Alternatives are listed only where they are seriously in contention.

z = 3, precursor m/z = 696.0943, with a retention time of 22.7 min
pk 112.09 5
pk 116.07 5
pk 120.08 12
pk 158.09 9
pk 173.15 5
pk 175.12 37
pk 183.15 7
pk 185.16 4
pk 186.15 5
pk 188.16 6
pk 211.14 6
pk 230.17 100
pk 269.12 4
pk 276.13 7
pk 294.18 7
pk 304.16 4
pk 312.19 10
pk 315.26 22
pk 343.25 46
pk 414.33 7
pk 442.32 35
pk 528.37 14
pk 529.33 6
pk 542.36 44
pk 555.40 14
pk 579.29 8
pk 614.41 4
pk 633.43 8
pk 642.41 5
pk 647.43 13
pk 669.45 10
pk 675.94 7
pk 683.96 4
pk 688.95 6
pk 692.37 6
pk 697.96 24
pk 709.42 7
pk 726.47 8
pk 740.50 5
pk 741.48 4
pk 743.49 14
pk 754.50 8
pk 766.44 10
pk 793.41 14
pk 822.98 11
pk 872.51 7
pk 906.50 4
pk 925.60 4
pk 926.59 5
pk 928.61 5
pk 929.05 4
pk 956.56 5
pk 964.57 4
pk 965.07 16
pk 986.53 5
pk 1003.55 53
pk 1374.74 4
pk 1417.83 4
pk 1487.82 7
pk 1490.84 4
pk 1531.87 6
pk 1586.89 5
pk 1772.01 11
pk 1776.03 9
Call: (+229.16)-LVINGK(+229.16)PITIFQER - 99%
Modifications: a TMT 6/10/11-plex tag on the N-terminus and a TMT 6/10/11-plex tag on K6; Elemental formula: C91[13C]8H166N22[15N]2O24; Theoretical neutral mass: 2085.2716 Da; Precursor error: -5.0 ppm; Intensity explained: 77%; Bond coverage: 12 of 13; Measured neutral mass: 2085.261 Da
Fragment annotation: 112.09 [imm(R-NH3)] | 120.08 [imm(F)] | 158.09 [y(1)-NH3] | 175.12 [y(1)] | 183.15 [internal PI-CO] | 211.14 [internal PI] | 230.17 [cleaved tag] | 276.13 [internal FQ] | 294.18 [internal PIT-H2O] | 304.16 [y(2)] | 312.19 [internal PIT] | 315.26 [a(1)] | 343.25 [b(1)] | 414.33 [a(2)] | 442.32 [b(2)] | 529.33 [internal NGK(+229.16)] | 542.36 [b(6)++] | 555.40 [b(3)] | 579.29 [y(4)] | 642.41 [internal INGK(+229.16)] | 647.43 [b(8)++] | 669.45 [b(4)] | 688.95 [b(9)-H2O++] | 692.37 [y(5)] | 697.96 [b(9)++] | 709.42 [y(10)++] | 726.47 [b(5)] | 754.50 [b(10)++] | 766.44 [y(11)++] | 793.41 [y(6)] | 822.98 [y(12)++] | 872.51 [y(13)++] | 906.50 [y(7)] | 986.53 [y(8)-NH3] | 1003.55 [y(8)] | 1417.83 [y(10)] | 1531.87 [y(11)]

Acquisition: The proteins underwent trypsin digestion. Ions fragmented via HCD.